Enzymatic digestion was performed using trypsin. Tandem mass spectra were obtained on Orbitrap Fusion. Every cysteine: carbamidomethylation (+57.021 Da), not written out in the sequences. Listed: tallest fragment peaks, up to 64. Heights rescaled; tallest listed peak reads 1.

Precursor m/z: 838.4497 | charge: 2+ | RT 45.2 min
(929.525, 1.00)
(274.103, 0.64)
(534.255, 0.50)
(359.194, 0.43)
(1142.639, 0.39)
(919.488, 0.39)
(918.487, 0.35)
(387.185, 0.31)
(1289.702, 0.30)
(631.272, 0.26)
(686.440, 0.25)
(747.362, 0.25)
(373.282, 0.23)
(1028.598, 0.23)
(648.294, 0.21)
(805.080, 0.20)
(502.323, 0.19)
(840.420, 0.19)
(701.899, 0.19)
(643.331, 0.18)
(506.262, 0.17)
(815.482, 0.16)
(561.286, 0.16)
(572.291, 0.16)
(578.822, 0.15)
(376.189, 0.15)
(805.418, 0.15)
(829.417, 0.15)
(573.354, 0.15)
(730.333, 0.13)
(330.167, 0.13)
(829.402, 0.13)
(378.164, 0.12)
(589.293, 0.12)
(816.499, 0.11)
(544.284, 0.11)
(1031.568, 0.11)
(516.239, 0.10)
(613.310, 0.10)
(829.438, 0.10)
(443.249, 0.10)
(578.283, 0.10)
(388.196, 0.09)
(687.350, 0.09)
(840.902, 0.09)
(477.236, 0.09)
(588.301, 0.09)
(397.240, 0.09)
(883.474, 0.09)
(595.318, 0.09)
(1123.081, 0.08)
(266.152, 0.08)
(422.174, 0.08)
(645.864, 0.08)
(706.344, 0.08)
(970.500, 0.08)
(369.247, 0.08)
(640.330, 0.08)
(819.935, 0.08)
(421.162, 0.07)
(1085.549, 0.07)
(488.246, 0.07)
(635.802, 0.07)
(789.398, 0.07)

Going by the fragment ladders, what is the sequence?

Taking the precursor at m/z 838.4497 with its charge of 2+, we get a neutral mass of 1674.885 Da.

With water plus a proton (19.018) as the starting point, the y ladder from the C-terminus reads:
y ion 373.282: +354.264 = a stretch of undetermined residues
y ion 502.323: +129.041 = E
y ion 573.354: +71.031 = A
y ion 686.440: +113.086 = L/I
y ion 815.482: +129.042 = E
y ion 929.525: +114.043 = N
y ion 1028.598: +99.073 = V
y ion 1142.639: +114.041 = N
y ion 1289.702: +147.063 = F
Between the last y ion and the whole peptide (MH+): 386.19 = a stretch of undetermined residues

b ladder, starting at 1.007 for a proton, read from the N-terminus:
b ion 274.103: +273.096 = a gap that may be C(+57.02) + L/I, or S + W (this step gives no order)
b ion 387.185: +113.082 = L/I
b ion 534.255: +147.070 = F
b ion 648.294: +114.039 = N
b ion 747.362: +99.068 = V

Partial sequence: [273.096]LFNVNELAE[354.264]. Mass does not tell L from I, so L stands for either.

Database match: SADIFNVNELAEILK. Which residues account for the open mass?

273.096 = SAD (calculated 273.096)
354.264 = ILK (calculated 354.263)
The whole peptide comes to 1674.883 Da, against 1674.885 measured.

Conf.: 0.99
Peaks accounted for: 373.282 = y3+ +ILK | 502.323 = y4+ +E | 573.354 = y5+ +A | 686.440 = y6+ +L | 815.482 = y7+ +E | 929.525 = y8+ +N | 1028.598 = y9+ +V | 1142.639 = y10+ +N | 1289.702 = y11+ +F | 701.899 = y12++ +I | 274.103 = b3+ +SAD | 387.185 = b4+ +I | 534.255 = b5+ +F | 648.294 = b6+ +N | 747.362 = b7+ +V | 516.239 = b5-H2O+ | 631.272 = b6-NH3+ | 730.333 = b7-NH3+ | 359.194 = a4+ | 506.262 = a5+ | 829.438 = precursor-H2O++
Looks chimeric with: SEILEAIPFIGELDK (2+, m/z 837.45): 443.249 = b4+ | 561.286 = y5+ | 572.291 = b5+ | 643.331 = b6+ | 918.487 = y8+ | 1031.568 = y9+